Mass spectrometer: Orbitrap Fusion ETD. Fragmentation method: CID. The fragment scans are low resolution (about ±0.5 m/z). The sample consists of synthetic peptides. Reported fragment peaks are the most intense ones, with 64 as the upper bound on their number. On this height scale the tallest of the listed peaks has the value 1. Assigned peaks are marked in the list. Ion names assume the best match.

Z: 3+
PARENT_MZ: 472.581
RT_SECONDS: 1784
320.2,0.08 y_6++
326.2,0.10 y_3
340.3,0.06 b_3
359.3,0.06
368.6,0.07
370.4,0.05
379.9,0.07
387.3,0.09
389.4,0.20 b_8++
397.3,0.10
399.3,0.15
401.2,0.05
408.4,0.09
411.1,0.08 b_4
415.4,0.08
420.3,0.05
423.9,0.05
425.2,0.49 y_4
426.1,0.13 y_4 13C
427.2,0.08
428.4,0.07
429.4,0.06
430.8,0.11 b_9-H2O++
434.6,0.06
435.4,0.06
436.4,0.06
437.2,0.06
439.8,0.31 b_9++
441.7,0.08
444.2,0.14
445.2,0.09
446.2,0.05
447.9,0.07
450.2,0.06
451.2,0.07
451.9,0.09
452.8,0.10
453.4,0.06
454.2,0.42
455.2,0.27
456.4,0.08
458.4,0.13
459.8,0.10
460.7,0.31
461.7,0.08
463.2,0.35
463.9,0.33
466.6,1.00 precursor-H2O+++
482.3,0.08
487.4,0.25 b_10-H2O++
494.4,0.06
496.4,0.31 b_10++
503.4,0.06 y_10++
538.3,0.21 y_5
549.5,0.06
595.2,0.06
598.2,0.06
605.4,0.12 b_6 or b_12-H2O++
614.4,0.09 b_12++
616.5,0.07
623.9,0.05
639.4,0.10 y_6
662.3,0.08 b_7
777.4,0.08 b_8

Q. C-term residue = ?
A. G = glycine.

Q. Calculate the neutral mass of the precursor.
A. From (m/z − 1.00728) × 3 we get 1414.721 Da.

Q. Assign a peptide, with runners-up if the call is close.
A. {"TTHAPPGDTLVHLG": "99%"}

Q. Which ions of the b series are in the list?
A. b3, b4, b7, b8, b9, b10 and b12.

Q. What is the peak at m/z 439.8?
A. m/z: 439.8 | Ion: b_9++ | Description: the first 9 residues (TTHAPPGDT), charge 2+